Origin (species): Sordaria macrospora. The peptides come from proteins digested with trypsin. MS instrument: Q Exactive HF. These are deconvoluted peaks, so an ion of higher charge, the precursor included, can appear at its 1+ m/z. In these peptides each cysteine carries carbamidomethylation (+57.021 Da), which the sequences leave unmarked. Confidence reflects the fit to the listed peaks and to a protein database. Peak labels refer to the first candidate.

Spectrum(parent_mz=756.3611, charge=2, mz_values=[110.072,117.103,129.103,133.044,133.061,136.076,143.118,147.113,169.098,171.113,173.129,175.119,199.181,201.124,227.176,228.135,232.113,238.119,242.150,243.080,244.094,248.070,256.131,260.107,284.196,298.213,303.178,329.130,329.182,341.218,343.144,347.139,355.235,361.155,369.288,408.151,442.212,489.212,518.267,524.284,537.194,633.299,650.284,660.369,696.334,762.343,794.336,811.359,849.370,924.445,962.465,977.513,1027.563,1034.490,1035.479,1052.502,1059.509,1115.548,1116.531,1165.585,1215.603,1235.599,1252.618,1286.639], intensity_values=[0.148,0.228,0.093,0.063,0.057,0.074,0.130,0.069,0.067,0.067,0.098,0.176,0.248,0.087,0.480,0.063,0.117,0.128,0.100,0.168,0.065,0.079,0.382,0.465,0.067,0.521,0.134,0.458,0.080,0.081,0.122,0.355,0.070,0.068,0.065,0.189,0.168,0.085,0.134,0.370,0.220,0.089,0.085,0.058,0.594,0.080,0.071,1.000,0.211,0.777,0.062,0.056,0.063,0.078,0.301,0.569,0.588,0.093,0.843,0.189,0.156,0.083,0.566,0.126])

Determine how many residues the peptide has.
The peptide is 13 residues long.

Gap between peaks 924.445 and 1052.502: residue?
The interval measures 128.057 and matches glutamine (Q), residue mass 128.059.

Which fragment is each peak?
811.359: y7, 924.445: y8, 696.334: y6, 1052.502: y9, 1252.618: y11, 260.107: b2, 329.130: b3-18, 524.284: y4, 347.139: b3, 1035.479: y9-17, 1165.585: y10, 175.119: y1, 442.212: b4-18, 343.144: int. CSI-18, 232.113: a2, 242.150: int. IQ, 173.129: int. SI-28, 201.124: int. SI, 489.212: int. CSIQ, 1235.599: y11-17, 329.182: int. SIQ, 248.070: int. CS, 1034.490: y9-18, 794.336: y7-17, 355.235: int. IQL, 361.155: int. CSI, 133.044: imm. C(cam)

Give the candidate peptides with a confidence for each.
  VCSIQLN[Deamidated]GDTTFR | very high, 99%